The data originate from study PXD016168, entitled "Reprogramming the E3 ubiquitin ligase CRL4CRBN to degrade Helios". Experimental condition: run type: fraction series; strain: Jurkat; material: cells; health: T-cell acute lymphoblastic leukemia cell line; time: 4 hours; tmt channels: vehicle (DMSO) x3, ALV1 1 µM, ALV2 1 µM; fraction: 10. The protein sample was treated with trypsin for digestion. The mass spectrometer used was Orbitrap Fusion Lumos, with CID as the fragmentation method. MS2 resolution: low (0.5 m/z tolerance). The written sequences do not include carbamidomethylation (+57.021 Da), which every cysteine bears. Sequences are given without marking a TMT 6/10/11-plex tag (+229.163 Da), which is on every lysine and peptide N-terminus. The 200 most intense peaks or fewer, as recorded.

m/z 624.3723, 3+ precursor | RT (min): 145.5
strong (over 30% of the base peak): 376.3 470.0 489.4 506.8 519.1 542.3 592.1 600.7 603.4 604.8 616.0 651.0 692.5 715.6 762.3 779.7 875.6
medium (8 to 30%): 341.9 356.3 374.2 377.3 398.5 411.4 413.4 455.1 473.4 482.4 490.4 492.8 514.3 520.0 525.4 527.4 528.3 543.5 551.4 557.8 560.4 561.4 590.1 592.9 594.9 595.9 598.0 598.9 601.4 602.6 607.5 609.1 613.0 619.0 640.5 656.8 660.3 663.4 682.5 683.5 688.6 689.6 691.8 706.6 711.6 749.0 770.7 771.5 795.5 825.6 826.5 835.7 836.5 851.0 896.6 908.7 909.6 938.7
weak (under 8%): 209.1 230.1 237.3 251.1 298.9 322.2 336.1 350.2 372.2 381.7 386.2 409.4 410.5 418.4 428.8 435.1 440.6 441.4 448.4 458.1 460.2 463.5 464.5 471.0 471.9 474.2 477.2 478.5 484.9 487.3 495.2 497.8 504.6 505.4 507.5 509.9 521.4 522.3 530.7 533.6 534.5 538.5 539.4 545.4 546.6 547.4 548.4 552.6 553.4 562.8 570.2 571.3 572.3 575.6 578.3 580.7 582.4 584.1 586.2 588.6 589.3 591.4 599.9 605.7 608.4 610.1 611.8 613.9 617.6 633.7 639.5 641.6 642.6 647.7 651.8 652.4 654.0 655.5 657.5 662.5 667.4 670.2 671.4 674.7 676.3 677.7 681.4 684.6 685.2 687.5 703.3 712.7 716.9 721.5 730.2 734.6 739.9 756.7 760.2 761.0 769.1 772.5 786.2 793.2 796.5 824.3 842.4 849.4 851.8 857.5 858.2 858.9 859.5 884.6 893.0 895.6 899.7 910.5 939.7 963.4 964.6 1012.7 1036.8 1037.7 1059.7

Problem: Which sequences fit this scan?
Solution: AIMHLLQM[Oxidation]QALK
Confidence: 99%

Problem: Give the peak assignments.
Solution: 341.9 = b4++, 376.3 = y1, 377.3 = y1 iso1, 398.5 = b5++, 455.1 = b6++, 482.4 = y6++, 489.4 = y2, 490.4 = y2 iso1, 519.1 = b7++, 527.4 = b3-H2O, 545.4 = b3, 560.4 = y3, 561.4 = y3 iso1, 682.5 = b4, 688.6 = y4, 689.6 = y4 iso1, 795.5 = b5, 835.7 = y5, 908.7 = b6

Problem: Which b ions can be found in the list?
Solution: b3, b4, b5, b6 and b7.

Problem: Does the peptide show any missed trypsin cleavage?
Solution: There are none.

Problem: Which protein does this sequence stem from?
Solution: Focadhesin (FOCAD, Q5VW36), residues 104 to 115.

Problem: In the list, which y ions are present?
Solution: y1, y2, y3, y4, y5 and y6.